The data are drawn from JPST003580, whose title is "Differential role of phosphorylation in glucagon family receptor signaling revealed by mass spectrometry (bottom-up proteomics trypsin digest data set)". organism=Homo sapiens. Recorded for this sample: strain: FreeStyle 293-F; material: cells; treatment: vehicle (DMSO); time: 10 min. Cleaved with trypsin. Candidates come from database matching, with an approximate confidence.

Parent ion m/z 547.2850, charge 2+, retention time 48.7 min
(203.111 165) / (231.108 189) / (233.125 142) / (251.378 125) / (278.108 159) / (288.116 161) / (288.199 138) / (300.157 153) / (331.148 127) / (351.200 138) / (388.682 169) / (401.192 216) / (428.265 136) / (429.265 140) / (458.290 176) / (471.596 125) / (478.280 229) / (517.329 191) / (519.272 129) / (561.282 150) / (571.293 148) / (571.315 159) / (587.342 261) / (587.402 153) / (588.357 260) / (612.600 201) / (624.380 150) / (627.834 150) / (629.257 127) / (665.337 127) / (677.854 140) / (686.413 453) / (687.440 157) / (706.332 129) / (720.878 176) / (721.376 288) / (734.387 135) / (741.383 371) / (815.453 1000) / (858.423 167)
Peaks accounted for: y2 +IR 288.199, y5 +EVA 587.342, y6 +V 686.413, y7 +E 815.453, int. EVA 300.157
Best hit: FMEVEVAIR (98%)
Modified residues: none
Theoretical neutral mass: 1092.5638 Da
Error: -7.6 ppm
Share of listed intensity explained: 25%
Backbone bonds with an ion: 4 of 8
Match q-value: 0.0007
From protein: Exportin-T (XPOT, O43592)
Position in protein: 443-451
Measured neutral mass: 1092.555 Da